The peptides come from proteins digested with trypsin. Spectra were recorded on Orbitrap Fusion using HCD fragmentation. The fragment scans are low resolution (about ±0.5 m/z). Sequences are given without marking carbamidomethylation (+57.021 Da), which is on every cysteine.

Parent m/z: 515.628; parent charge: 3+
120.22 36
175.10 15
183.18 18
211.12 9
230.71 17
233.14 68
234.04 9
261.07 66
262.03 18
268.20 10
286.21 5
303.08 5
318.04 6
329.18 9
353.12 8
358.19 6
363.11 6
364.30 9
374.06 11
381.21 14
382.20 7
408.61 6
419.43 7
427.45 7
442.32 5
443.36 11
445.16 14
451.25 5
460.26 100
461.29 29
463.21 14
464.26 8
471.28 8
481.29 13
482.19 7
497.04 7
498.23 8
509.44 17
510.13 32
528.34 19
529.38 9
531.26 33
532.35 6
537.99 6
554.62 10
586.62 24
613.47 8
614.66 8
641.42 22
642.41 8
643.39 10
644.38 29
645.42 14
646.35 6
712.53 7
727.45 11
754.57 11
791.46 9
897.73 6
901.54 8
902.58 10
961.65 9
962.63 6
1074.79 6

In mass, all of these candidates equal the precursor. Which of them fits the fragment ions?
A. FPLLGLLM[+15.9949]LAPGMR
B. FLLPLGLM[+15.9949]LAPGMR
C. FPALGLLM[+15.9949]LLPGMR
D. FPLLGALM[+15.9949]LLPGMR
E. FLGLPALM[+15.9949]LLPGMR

Best fit: B
Matched b and y fragment ions: 16 for A, 18 for B, 5 for C, 11 for D and 11 for E.

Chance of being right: 0.99
What each peak is:
* 120.22 = immonium F
* 175.10 = y1
* 230.71 = y4++
* 233.14 = a2
* 261.07 = b2
* 363.11 = y3
* 451.25 = b8++
* 460.26 = y4
* 461.29 = y4 iso1
* 471.28 = b4
* 481.29 = y9++
* 531.26 = y5
* 532.35 = y5 iso1
* 537.99 = y10++
* 586.62 = y11++
* 613.47 = a6
* 641.42 = b6
* 642.41 = b6 iso1
* 644.38 = y6
* 645.42 = y6 iso1
* 754.57 = b7
* 791.46 = y7
* 901.54 = b8
* 961.65 = y9
* 962.63 = y9 iso1